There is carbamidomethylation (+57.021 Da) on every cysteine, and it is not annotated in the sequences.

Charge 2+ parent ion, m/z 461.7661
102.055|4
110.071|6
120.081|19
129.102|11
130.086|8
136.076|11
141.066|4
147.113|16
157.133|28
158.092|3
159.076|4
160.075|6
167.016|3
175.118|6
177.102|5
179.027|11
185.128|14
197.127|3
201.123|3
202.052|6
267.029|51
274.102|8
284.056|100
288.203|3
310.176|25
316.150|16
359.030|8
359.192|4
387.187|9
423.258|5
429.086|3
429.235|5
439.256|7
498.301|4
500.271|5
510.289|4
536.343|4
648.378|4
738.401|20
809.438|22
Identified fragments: 147.113 is y1 +K, 310.176 is y2 +Y, 423.258 is y3 +L, 536.343 is y4 +L, 738.401 is y6 +SD, 809.438 is y7 +A, 185.128 is b2 +IA, 387.187 is b4 +SD, 500.271 is b5 +L, 129.102 is y1-H2O, 130.086 is y1-NH3, 157.133 is a2, 359.192 is a4, 274.102 is int ASD, 316.150 is int SDL, 429.235 is int SDLL, 136.076 is immonium Y
Best match: IASDLLYK 99%
Mods: none | Formula: C43H71N9O13 | Theoretical neutral mass: 921.5171 Da | Mass error: +0.6 ppm | Intensity explained: 44% | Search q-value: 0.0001 | Source protein: Nebulin isoform X1 (neb, A0AC58GGB3) | Protein's organism: Danio rerio

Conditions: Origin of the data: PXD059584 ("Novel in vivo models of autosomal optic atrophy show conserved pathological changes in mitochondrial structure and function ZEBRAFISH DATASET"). The sample material stems from Danio rerio. Sample conditions: material: larval heads. The peptides come from proteins digested with trypsin. Tandem mass spectra were obtained on Q Exactive. Where isotope peaks gave a fragment's charge, it was converted to its singly charged m/z.